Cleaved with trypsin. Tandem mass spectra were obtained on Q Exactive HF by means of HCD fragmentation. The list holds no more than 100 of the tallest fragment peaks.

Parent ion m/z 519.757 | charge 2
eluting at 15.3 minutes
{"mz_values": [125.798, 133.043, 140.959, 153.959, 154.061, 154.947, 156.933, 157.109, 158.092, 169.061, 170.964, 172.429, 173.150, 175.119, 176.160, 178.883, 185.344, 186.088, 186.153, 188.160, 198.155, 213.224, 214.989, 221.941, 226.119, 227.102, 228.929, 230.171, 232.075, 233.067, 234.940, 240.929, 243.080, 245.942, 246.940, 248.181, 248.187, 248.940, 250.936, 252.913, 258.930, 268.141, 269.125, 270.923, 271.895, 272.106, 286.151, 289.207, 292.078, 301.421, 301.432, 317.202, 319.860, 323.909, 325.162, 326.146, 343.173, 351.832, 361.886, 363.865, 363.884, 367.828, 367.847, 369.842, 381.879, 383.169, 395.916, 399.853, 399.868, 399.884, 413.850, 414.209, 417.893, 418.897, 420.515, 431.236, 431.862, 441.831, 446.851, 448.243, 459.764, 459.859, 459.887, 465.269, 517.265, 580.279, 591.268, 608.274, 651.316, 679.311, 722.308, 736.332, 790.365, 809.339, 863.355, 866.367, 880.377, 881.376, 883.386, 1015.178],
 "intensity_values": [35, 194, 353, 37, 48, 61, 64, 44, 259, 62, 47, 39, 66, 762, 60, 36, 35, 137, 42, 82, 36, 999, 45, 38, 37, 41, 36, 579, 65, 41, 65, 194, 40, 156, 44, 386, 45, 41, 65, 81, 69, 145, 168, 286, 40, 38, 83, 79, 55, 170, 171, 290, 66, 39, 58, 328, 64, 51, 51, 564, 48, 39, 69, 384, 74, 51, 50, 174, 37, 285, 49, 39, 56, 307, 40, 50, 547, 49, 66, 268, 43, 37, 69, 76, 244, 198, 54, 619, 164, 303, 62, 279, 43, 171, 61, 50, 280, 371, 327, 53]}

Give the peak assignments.
133.043 imm C(cam); 157.109 y1-H2O; 158.092 y1-NH3; 175.119 y1; 230.171 intact tag; 286.151 y2-NH3; 289.207 a1; 317.202 b1; 343.173 y3-NH3; 414.209 y4-NH3; 431.236 y4; 448.243 b2; 580.279 a3; 591.268 y5; 608.274 b3; 651.316 a4; 679.311 b4; 722.308 y6; 736.332 b5

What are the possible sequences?
[+229.1629]-SMC[+57.0215]AGQR
Chance of being right: 99%